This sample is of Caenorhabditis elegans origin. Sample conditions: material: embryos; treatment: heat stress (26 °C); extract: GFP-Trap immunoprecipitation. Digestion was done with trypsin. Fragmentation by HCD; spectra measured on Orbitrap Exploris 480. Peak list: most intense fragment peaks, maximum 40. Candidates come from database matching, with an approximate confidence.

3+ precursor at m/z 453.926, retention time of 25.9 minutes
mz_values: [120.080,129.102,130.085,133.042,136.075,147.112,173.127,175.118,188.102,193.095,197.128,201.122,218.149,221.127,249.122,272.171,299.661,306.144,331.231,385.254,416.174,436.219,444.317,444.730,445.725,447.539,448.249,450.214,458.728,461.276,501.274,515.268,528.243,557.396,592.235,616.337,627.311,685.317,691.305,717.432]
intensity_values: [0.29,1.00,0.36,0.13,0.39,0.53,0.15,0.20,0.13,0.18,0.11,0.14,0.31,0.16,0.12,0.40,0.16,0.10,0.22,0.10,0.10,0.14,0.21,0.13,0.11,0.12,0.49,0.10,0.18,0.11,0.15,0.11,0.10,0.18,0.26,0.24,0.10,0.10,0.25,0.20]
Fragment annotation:
- y1, 147.112
- y2, 218.149
- y3, 331.231
- y4, 444.317
- y5, 557.396
- y6, 717.432
- y11++, 616.337
- b8++, 458.728
- b9++, 515.268
- y1-H2O, 129.102
- y1-NH3, 130.085
- y2-NH3, 201.122
- b8-NH3++, 450.214
- precursor-NH3+++, 448.249
- internal GDKD, 416.174
- immonium C(cam), 133.042
ID: KGDKDVC[Carbamidomethyl]LILAK
Estimated probability: 99%
PTMs: carbamidomethylation on C7; Formula: C59H106N16O18S; Theoretical neutral mass: 1358.7592 Da; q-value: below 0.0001; Protein's organism: Caenorhabditis elegans